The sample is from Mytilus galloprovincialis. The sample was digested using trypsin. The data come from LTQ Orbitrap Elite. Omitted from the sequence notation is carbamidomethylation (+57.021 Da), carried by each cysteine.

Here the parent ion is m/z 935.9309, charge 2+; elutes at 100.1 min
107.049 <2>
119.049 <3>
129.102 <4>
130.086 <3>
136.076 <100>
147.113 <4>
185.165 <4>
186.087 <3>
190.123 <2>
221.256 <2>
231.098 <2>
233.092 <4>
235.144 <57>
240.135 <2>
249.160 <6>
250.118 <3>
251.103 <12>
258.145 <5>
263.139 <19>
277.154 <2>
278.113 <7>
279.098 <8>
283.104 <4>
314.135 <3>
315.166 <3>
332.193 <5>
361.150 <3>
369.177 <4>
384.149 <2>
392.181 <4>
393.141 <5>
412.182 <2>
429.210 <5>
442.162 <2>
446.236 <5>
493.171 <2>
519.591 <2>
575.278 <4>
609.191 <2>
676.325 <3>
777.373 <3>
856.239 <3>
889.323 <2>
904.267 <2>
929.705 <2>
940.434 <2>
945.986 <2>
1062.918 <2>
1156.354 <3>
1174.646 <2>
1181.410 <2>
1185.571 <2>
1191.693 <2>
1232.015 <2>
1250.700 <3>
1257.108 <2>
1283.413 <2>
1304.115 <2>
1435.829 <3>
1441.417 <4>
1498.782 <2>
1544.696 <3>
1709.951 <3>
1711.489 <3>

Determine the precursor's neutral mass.
With 1.00728 as the proton mass, (m/z − 1.00728) × 2 = 1869.847 Da.

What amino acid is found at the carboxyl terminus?
Lysine (K)

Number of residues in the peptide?
It contains 15 residues.

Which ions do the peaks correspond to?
[(129.10, "y1-H2O"), (130.09, "y1-NH3"), (136.08, "Imm-Y"), (147.11, "y1"), (186.09, "GQ internal"), (231.10, "TE internal"), (235.14, "a2"), (249.16, "LY-CO internal"), (250.12, "YN-CO internal"), (251.10, "YD-CO internal"), (258.15, "y2-NH3"), (263.14, "b2"), (277.15, "LY internal"), (278.11, "YN internal"), (279.10, "YD internal"), (315.17, "y3-NH3"), (332.19, "y3"), (392.18, "LYD internal"), (393.14, "DYN internal"), (429.21, "y4-NH3"), (442.16, "YDY internal"), (446.24, "y4"), (575.28, "y5"), (676.33, "y6"), (777.37, "y7"), (940.43, "y8")]

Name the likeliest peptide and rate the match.
YVLYDYNYTTENGQK
Match probability: 99%

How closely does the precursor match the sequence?
The expected m/z is 935.9283, making the error +2.7 ppm.

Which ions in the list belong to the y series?
y1, y3, y4, y5, y6, y7 and y8.